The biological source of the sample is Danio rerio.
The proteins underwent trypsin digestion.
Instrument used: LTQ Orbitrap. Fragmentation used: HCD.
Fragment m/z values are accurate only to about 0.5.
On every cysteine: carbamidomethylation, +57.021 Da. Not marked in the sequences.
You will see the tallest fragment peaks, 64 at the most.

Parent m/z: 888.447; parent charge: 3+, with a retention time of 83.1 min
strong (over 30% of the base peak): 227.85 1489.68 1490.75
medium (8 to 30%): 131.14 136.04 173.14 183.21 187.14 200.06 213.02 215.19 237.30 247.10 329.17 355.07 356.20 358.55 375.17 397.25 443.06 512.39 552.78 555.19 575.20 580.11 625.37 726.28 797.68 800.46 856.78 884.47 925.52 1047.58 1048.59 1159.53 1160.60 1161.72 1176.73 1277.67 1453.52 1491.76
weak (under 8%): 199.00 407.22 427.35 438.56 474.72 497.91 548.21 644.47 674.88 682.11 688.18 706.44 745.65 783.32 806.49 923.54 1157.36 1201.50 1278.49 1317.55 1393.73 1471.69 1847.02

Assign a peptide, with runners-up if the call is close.
LSQYTLLNLQPDTEYSATLHAER, 0.99

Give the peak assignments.
136.04 [immonium Y], 173.14 [a2], 183.21 [b2-H2O], 329.17 [b3], 375.17 [y3], 443.06 [y8^2+], 512.39 [y4], 575.20 [b5-H2O], 625.37 [y5], 706.44 [b6], 726.28 [y6], 745.65 [y13^2+], 797.68 [y7], 884.47 [y8], 1047.58 [y9], 1048.59 [y9 13C], 1176.73 [y10], 1277.67 [y11], 1278.49 [y11 13C], 1471.69 [y13-H2O], 1489.68 [y13], 1490.75 [y13 13C]

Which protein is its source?
Fibronectin (fn1a, B0S602), residues 1047 to 1069.

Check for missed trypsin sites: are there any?
None.

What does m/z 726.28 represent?
The identity of the m/z 726.28 peak is y6: the last 6 residues (TLHAER), charge 1+.

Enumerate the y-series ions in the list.
y3, y4, y5, y6, y7, y8, y9, y10, y11 and y13.